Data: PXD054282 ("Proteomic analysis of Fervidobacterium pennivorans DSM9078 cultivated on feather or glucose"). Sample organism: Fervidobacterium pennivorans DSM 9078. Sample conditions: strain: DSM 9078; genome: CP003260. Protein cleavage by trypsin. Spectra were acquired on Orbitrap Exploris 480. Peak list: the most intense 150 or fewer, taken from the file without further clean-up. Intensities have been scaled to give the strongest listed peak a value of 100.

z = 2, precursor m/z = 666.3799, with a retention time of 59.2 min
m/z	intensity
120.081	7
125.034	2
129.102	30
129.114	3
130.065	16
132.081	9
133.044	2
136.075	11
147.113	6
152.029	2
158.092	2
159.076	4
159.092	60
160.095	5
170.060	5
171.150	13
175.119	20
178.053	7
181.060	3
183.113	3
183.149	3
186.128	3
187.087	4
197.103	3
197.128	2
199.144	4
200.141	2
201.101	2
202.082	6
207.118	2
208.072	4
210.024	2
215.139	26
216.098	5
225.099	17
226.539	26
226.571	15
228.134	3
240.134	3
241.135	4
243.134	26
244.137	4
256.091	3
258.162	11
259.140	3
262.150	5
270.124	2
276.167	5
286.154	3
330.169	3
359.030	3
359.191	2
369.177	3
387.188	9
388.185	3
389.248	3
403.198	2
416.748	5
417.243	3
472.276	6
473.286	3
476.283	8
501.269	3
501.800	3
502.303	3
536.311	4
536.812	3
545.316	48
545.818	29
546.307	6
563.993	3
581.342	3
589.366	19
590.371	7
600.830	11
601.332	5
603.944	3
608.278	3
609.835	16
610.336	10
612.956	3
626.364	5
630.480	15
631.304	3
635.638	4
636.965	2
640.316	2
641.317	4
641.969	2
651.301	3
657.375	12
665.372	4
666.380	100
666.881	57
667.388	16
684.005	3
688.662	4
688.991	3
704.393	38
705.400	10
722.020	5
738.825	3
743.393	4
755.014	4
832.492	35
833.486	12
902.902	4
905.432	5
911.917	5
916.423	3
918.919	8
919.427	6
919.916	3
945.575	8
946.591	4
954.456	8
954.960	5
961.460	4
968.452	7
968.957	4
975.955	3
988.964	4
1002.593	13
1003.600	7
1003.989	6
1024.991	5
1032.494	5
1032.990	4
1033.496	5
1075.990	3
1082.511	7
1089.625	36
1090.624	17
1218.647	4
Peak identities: imm(R) at 129.114, y1-NH3+ at 158.092, y1+ at 175.119, a2+ at 215.139, b2+ at 243.134, b2+ iso1 at 244.137, y2-NH3+ at 259.140, y2+ at 276.167, b3+ at 330.169, a4+ at 359.191, b4-H2O+ at 369.177, b4+ at 387.188, y3+ at 389.248, y7++ at 416.748, y8++ at 473.286, y4+ at 476.283, y9++ at 501.800, y9++ iso1 at 502.303, y10-H2O++ at 536.311, y10-H2O++ iso1 at 536.812, y10++ at 545.316, y10++ iso1 at 545.818, y5+ at 589.366, y5+ iso1 at 590.371, y11-H2O++ at 600.830, y11-H2O++ iso1 at 601.332, y11++ at 609.835, y11++ iso1 at 610.336, prec-H2O++ at 657.375, prec++ at 666.380, prec++ iso1 at 666.881, prec++ iso2 at 667.388, y6+ at 704.393, y6+ iso1 at 705.400, b7+ at 743.393, y7+ at 832.492, y8+ at 945.575, y9+ at 1002.593, y9+ iso1 at 1003.600, y10+ at 1089.625, y10+ iso1 at 1090.624
Peptide matches:
  LESGLKDLSITR | very high
Elemental formula: C57H102N16O20; Monoisotopic mass: 1330.7456 Da; Explained intensity: 54%; Bonds covered: 11 of 11; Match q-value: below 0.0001; From protein: Methionine--tRNA ligase (metG, H9UC66); Precursor neutral mass: 1330.745 Da; Specificity: one end was not made by the enzyme